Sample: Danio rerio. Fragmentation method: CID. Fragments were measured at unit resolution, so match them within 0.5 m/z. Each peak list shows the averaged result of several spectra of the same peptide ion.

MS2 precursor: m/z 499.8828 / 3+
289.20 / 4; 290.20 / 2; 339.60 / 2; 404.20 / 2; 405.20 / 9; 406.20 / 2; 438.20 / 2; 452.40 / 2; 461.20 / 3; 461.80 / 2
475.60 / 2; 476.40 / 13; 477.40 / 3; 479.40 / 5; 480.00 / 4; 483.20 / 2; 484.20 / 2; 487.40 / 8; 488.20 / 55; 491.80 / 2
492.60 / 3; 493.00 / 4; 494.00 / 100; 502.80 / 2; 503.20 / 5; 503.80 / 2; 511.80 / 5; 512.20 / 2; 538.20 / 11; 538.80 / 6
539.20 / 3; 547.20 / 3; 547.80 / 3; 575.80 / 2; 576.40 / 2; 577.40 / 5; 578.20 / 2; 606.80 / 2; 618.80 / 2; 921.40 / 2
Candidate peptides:
1. LGEEFDETTADDR	99%
Elemental formula: C61H92N16O28
Intensity explained: 52%
Bonds covered: 4 of 12
Interpreted peaks: y_3 = 405.20 | y_3 isotope = 406.20 | y_4 = 476.40 | y_4 isotope = 477.40 | parent-H2O+++ = 494.00 | b_9++ = 511.80 | b_10-H2O++ = 538.20 | b_5 = 576.40 | y_5 = 577.40